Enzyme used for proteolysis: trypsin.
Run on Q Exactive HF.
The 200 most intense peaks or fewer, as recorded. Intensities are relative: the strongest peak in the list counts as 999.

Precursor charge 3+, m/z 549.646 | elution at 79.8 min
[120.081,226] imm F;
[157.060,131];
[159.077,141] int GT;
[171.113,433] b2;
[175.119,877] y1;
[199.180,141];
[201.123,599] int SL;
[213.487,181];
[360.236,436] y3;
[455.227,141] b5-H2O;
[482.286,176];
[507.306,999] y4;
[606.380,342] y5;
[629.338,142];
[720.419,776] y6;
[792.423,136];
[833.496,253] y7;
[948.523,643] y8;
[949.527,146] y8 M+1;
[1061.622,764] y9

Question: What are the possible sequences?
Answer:
1) LGTNSLLDINVFGKR (99%)

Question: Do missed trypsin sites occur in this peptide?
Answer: 1, C-terminal to K14.

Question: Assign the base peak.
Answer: m/z 507.306 is y4: the last 4 residues (FGKR), charge 1+.

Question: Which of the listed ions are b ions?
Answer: b2.